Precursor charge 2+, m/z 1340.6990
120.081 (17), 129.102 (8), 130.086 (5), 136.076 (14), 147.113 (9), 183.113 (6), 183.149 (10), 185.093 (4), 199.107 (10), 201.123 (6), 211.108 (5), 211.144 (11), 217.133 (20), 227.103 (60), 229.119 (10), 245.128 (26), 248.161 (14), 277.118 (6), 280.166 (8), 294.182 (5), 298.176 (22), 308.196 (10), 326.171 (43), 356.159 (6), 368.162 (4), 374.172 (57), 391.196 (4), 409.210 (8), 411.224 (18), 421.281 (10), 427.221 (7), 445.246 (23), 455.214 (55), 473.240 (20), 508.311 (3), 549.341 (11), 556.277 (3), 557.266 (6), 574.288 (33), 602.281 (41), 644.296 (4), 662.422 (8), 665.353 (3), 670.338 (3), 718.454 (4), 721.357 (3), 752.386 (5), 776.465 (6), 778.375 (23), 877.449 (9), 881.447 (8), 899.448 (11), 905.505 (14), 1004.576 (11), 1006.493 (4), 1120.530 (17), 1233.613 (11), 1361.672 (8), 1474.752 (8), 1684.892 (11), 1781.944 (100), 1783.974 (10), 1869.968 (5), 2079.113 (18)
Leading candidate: FPEVEPLSPPILQLNEVGFYYTK (confidence 99%)
Mods: none
Precursor error: -0.1 ppm
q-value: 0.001
Neutral mass: 2679.383 Da
Stretches of unproven order: F1-P2, P6-S8, P10-I11
What each peak is: 120.081 imm(F) | 129.102 y1-H2O | 130.086 y1-NH3 | 136.076 imm(Y) | 147.113 y1 | 183.113 internal LS-H2O | 183.149 internal PL-CO | 185.093 internal SP | 199.107 internal PE-CO | 201.123 internal LS | 211.108 internal EV-H2O | 211.144 internal PL | 217.133 a2 | 227.103 internal PE | 229.119 internal EV | 245.128 b2 | 248.161 y2 | 280.166 internal PLS-H2O | 298.176 internal PLS | 308.196 internal PPI | 326.171 internal PEV | 356.159 b3-H2O | 368.162 internal GFY | 374.172 b3 | 411.224 y3 | 421.281 internal PPIL | 427.221 internal EPLS | 445.246 a4 | 455.214 internal PEVE | 473.240 b4 | 549.341 internal PPILQ | 556.277 y4-H2O | 557.266 y4-NH3 | 574.288 y4 | 602.281 b5 | 662.422 internal PPILQL | 665.353 internal PEVEPL | 721.357 y5 | 778.375 y6 | 877.449 y7 | 881.447 b8-H2O | 899.448 b8 | 1006.493 y8 | 1120.530 y9 | 1233.613 y10 | 1361.672 y11 | 1474.752 y12 | 1684.892 y14 | 1781.944 y15 | 2079.113 y18

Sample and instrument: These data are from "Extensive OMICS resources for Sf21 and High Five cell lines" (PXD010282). Organisms in this study: Spodoptera frugiperda and Trichoplusia ni. Experimental condition: strain: Sf21; material: cells; extract: tryptic peptides, high pH reversed-phase prefractionated; method: MaxQuant Andromeda peak list, HCD FTMS. The digest was prepared with trypsin. Where isotope peaks gave a fragment's charge, it was converted to its singly charged m/z.